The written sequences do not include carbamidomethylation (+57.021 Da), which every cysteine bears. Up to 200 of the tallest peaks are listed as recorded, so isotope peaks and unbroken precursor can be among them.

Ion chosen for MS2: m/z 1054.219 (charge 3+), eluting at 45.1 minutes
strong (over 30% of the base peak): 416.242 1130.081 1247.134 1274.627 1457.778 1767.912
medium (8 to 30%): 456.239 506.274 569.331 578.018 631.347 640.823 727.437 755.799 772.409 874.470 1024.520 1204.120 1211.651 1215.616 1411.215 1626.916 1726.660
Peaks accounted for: y4 (416.24), b5 (456.24), y9²⁺ (506.27), b6 (569.33), y7 (727.44), y8 (874.47), y21²⁺ (1130.08), y11 (1211.65), y23²⁺ (1247.13), y13 (1457.78)
Leading candidate: ALGVDLVSFDQAISTADFVSLHM(+15.99)PLTPATK
Estimated probability: 90%
Formula: C142H226N34O45S
Share of listed intensity explained: 54%
Cleavages seen: 10 of 29
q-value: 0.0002
Order not fixed by the main ion series: A1-D5, S8-F9, D10-D17, F18-V19, S20-L21, P24-T26, P27-K30

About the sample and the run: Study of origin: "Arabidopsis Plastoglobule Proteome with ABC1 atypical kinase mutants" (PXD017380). The origin of the sample is Arabidopsis thaliana. The sample: strain: Col-0; time: 2.5 weeks growth; medium: soil, 16 hour photoperiod. Digestion of the proteins employed trypsin. The mass spectrometer used for acquisition was Q Exactive.